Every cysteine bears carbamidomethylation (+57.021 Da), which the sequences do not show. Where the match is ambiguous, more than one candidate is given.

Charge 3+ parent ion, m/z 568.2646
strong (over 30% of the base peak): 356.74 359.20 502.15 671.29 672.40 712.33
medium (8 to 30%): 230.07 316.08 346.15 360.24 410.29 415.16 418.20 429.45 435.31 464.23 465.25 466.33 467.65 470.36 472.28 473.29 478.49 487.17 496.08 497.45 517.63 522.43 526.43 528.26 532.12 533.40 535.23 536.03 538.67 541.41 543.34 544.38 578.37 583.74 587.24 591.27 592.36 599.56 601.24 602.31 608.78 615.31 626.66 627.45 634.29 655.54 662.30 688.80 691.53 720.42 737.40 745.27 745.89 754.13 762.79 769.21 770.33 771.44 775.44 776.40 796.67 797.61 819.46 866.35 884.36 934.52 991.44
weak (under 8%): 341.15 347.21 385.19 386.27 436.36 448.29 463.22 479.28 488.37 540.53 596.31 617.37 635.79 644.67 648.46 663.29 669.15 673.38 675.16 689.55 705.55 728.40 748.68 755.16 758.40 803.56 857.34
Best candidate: TKEQFGQDGPISVHC [almost certain]
Modifications: only the fixed ones
Chemical formula: C72H111N21O25S
Precursor error: -3.6 ppm
Share of listed intensity explained: 36%
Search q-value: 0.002
Peptide ends: one end was not made by the enzyme
Fragment assignments: 316.08 -> y2, 415.16 -> y3, 502.15 -> y4, 615.31 -> y5, 712.33 -> y6, 356.74 -> y6++, 385.19 -> y7++, 884.36 -> y8, 535.23 -> y10++, 608.78 -> y11++, 737.40 -> y13++, 230.07 -> b2, 359.20 -> b3, 487.17 -> b4, 634.29 -> b5, 346.15 -> b6++, 819.46 -> b7, 410.29 -> b7++, 467.65 -> b8++, 991.44 -> b9, 601.24 -> b11++, 762.79 -> b14++, 728.40 -> y13-H2O++, 341.15 -> b3-H2O, 635.79 -> b12-H2O++, 488.37 -> b4 isotope

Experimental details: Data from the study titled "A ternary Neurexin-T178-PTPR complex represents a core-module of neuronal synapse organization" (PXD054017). Species listed for the study: Mus musculus and Rattus norvegicus. Multi-epitope affinity purifications with many antibodies against synaptic proteins, using solubilized mouse brain membranes, were analysed by label-free MS to map trans-synaptic protein networks; IgG and target-knockout APs serve as negative controls. Knockdown of the tetraspanin T178B in cultured neurons tested its role in the Neurexin-T178-PTPR core module. Conditions of this sample: material: brain membrane fraction; treatment: affinity purification with anti-PTPRS; method: Orbitrap Elite, CID top10. Peptides were generated by digestion with trypsin. Fragmentation: CID. Expect fragment mass errors of up to 0.5 m/z.